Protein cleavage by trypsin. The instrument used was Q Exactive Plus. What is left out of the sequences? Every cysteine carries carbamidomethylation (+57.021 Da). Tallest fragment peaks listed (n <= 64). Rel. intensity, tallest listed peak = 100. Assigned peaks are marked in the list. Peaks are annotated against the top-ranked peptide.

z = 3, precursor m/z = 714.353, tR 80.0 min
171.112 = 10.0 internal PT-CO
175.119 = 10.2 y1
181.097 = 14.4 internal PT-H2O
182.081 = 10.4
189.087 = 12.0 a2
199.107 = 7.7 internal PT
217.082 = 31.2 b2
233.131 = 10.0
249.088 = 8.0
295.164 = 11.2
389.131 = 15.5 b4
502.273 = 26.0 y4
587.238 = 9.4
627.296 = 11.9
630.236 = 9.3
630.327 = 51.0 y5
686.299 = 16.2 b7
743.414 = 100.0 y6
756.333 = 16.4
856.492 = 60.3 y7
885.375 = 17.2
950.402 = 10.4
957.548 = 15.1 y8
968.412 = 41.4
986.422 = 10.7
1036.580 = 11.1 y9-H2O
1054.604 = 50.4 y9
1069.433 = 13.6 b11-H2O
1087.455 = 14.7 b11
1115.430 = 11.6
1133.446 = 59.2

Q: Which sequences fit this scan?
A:
- TDGDPTVGETNPTIIQNNVR (prob. 0.99)

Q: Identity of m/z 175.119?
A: The ion at m/z 175.119 is y1, corresponding to the last residue (R), charge 1+.

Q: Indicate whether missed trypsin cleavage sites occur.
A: No site was missed.